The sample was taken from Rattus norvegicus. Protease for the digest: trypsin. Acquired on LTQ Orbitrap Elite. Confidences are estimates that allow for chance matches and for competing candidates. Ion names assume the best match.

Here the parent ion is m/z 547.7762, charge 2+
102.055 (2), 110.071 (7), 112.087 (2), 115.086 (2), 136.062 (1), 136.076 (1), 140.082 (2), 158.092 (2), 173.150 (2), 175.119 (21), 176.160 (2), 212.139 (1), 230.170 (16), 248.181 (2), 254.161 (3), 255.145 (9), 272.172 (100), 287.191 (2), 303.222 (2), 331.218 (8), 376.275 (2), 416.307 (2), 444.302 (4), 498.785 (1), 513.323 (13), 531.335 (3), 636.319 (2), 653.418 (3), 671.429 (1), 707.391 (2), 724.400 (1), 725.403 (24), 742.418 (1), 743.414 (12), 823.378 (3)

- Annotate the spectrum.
  175.119 is y1 +R; 272.172 is y2 +P; 331.218 is b1 +(+229.16)-T; 444.302 is b2 +L; 823.378 is b5 +S(+79.97)PD; 158.092 is y1-NH3; 254.161 is y2-H2O; 255.145 is y2-NH3; 513.323 is b3-H3PO4; 725.403 is b5-H3PO4; 303.222 is a1; 416.307 is a2; 498.785 is parent-H3PO4^2+; 112.087 is immonium R-NH3; 230.170 is cleaved tag

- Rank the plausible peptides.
  (+229.16)-TLS(+79.97)PDPR
Match confidence: 99%

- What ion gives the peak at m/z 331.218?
  Identity of m/z 331.218: b1 - the first residue (T), charge 1+.

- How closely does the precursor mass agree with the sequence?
  Compared with the calculated m/z (547.7759), the error amounts to +0.6 ppm.

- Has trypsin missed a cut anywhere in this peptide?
  There are none.

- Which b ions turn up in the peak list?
  b1, b2 and b5.